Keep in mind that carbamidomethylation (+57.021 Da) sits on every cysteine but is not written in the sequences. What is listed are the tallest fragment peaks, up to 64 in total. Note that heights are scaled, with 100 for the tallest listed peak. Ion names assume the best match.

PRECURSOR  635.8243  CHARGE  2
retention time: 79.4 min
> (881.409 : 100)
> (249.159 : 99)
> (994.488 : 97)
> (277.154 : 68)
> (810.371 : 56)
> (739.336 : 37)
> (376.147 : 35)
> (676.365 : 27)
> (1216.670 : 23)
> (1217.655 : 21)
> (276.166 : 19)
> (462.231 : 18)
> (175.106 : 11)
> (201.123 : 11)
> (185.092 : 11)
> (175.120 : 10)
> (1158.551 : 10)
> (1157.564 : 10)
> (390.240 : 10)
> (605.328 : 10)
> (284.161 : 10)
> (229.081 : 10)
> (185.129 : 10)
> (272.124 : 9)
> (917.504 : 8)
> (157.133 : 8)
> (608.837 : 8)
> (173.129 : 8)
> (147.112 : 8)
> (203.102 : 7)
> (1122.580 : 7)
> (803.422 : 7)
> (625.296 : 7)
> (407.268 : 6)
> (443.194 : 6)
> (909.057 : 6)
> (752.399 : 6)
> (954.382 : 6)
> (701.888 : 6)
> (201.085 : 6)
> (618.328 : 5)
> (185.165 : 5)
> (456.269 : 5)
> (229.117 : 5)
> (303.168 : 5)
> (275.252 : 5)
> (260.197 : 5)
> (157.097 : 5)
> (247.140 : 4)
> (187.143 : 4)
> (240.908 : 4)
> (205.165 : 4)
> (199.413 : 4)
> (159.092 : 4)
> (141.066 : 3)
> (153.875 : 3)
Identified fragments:
| m/z | ion |
|---|---|
| 157.133 | int(LA-CO) |
| 175.120 | y1 |
| 185.129 | int(LA) |
| 249.159 | a2 |
| 276.166 | y2 |
| 277.154 | b2 |
| 390.240 | b3 |
| 462.231 | y4 |
| 625.296 | y5 |
| 739.336 | y6 |
| 810.371 | y7 |
| 881.409 | y8 |
| 994.488 | y9 |
| 1157.564 | y10 |
Proposed sequence: IYLAANYGETR
Match probability: 99%
Mods: none
Theoretical neutral mass: 1269.6354 Da
Error: -1.0 ppm
Share of listed intensity explained: 61%
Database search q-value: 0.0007
Protein: Outer membrane porin F (ompF, P02931)
Location: 247-257
Specificity: one end was not made by the enzyme
Order not shown by the fragments: G8-E9

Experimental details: The sample: organism: Bdellovibrio bacteriovorus; material: cells; extract: whole cell extract; method: Q Exactive, HCD, 120 min gradient. Enzyme: trypsin. Method used for fragmentation: HCD.